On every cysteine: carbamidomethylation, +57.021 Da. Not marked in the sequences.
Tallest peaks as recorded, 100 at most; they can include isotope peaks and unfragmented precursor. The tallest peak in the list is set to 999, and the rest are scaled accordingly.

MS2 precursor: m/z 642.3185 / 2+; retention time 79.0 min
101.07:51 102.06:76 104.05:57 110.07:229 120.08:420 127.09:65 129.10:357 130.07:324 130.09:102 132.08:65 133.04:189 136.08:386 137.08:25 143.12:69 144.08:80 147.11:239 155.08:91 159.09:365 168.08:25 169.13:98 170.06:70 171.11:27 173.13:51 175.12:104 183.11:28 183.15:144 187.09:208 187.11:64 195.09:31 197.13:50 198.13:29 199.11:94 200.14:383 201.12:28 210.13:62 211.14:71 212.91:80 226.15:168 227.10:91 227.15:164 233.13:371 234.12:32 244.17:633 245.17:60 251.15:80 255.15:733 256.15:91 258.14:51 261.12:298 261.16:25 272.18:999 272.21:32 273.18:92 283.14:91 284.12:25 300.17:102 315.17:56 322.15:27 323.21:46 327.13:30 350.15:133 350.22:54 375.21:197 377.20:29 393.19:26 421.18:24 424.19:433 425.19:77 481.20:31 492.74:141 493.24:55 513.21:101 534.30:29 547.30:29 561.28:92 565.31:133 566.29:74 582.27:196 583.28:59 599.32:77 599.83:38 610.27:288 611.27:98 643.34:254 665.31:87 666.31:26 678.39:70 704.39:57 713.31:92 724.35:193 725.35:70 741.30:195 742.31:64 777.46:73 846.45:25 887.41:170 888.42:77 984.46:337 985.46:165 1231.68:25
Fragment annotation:
- M immonium, 104.05
- y1-H2O, 129.10
- y1-NH3, 130.09
- Y immonium, 136.08
- Y immonium isotope, 137.08
- y1, 147.11
- W immonium, 159.09
- y2-H2O, 226.15
- y2, 244.17
- y2 isotope, 245.17
- a2, 272.18
- a2 isotope, 273.18
- b2, 300.17
- y3, 375.21
- internal PYY, 424.19
- internal PYY isotope, 425.19
- y7++, 492.74
- y7++ isotope, 493.24
- internal YYW, 513.21
- internal PYYW, 610.27
- internal PYYW isotope, 611.27
- y5, 724.35
- y5 isotope, 725.35
- y6, 887.41
- y6 isotope, 888.42
- y7, 984.46
- y7 isotope, 985.46
Suggested sequence: WLPYYWMPK [near certain]
Modified residues: none; Mass error: +1.2 ppm; Cleavages seen: 6 of 8; Taxon: Dreissena polymorpha; Measured neutral mass: 1282.622 Da

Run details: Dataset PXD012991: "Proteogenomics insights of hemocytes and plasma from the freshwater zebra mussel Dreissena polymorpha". organism=Dreissena polymorpha. The proteins were cleaved with trypsin. The spectra were recorded on Q Exactive.